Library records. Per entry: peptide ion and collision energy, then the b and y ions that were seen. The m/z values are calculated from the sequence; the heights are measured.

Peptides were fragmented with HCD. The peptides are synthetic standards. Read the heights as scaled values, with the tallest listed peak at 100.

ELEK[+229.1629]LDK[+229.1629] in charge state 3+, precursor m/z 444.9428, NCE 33
243.134   10 b2
246.155   1 y2(2+)
302.697   2 y3(2+)
376.276   91 y1
481.326   63 y4(2+)
491.303   100 y2
545.847   68 y5(2+)
602.389   5 y6(2+)
604.387   41 y3
729.434   2 b4

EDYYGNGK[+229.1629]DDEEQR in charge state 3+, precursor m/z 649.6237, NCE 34
175.119   15 y1
245.077   15 b2
303.178   17 y2
408.140   10 b3
432.220   10 y3
561.263   12 y4
574.791   4 y7(2+)
603.302   25 y8(2+)
636.291   4 b9(2+)
660.323   15 y9(2+)
676.290   12 y5
688.834   100 y10(2+)
693.804   4 b10(2+)
770.365   35 y11(2+)
791.317   19 y6
851.897   12 y12(2+)
909.411   4 y13(2+)

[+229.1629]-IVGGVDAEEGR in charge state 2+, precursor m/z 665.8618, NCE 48
175.119   58 y1
232.140   100 y2
343.254   83 b1
361.183   41 y3
442.323   23 b2
490.226   5 y4
499.344   16 b3
556.366   37 b4
561.263   68 y5
655.434   9 b5
676.290   3 y6
770.461   33 b6
775.358   1 y7
832.380   2 y8
841.498   6 b7
889.401   6 y9
970.541   1 b8
988.469   6 y10

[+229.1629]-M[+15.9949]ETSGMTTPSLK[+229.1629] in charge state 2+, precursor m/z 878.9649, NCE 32
376.276   54 y1
377.206   9 b1
489.360   15 y2
506.248   11 b2
576.392   6 y3
607.296   6 b3
673.445   100 y4
694.328   5 b4
751.349   5 b5
774.492   25 y5
875.540   20 y6
882.390   7 b6
983.438   8 b7
1006.580   7 y7
1063.602   16 y8
1084.485   11 b8
1150.634   18 y9
1251.682   13 y10
1380.724   11 y11

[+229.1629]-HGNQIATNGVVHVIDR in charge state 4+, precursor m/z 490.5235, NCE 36
175.119   70 y1
184.118   20 b1(2+)
212.629   4 b2(2+)
269.650   62 b3(2+)
290.146   11 y2
320.182   44 y5(2+)
333.680   100 b4(2+)
367.229   26 b1
369.716   15 y6(2+)
390.222   9 b5(2+)
403.230   32 y3
424.251   16 b2
447.761   14 y8(2+)
502.298   55 y4
504.783   15 y9(2+)
538.294   65 b3
555.307   27 y10(2+)
561.796   7 b9(2+)
590.825   14 y11(2+)
639.357   86 y5
666.352   57 b4
738.426   68 y6
779.436   5 b5
837.494   9 y7
894.516   17 y8
1008.559   12 y9

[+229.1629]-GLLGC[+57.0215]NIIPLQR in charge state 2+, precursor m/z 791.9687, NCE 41
175.119   54 y1
287.192   53 b1
303.178   9 y2
400.276   58 b2
416.262   3 y3
513.314   46 y4
570.381   23 b4
626.398   12 y5
730.412   26 b5
739.482   7 y6
844.455   100 b6
853.525   9 y7
957.539   37 b7
1013.556   7 y8
1070.578   36 y9
1183.662   15 y10
1296.746   5 y11

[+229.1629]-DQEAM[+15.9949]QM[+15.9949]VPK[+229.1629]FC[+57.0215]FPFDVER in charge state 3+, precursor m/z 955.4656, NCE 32
175.119   46 y1
345.197   38 b1
403.230   100 y3
473.256   8 b2
602.298   23 b3
673.335   31 b4
762.378   23 y6
820.371   8 b5
835.932   100 y11(2+)
885.466   23 y12(2+)
909.446   15 y7
1069.477   8 y8
1216.546   8 y9